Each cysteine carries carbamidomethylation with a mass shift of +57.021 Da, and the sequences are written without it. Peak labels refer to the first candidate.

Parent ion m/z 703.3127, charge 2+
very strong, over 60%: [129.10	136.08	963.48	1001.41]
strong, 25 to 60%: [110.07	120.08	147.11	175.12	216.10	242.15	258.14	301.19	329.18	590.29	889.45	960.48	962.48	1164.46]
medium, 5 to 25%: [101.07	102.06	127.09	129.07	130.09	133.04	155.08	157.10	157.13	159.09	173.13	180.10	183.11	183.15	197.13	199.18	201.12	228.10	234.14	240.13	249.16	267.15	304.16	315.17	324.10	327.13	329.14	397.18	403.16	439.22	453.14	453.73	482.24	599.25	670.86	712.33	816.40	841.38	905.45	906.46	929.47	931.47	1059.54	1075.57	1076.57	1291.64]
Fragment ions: 147.11: y1 +K, 439.22: y3 +YE, 599.25: y4 +C, 712.33: y5 +L, 841.38: y6 +E, 1001.41: y7 +C, 1164.46: y8 +Y, 129.07: b2 +GA, 242.15: b3 +L, 129.10: y1-18, 130.09: y1-17, 258.14: y2-18, 101.07: a2, 403.16: internal CEL, 453.14: internal YCE, 102.06: imm E, 133.04: imm C(cam), 136.08: imm Y
Proposed peptide: GALYCELCYEK (99%)
Modifications: only the fixed ones
Molecular formula: C61H92N14O20S2
Monoisotopic mass: 1404.6054 Da
Precursor error: +3.9 ppm
Matched intensity: 38%
Backbone bonds with an ion: 8 of 10
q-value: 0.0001
Species: Homo sapiens
Precursor neutral mass: 1404.611 Da

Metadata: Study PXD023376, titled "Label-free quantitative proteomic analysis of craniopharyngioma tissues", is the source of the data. Source species: Homo sapiens. The sample: material: tumor tissue; clinical group: adamantinomatous craniopharyngioma. For digestion, trypsin was used. Which instrument and fragmentation? Q Exactive Plus and HCD.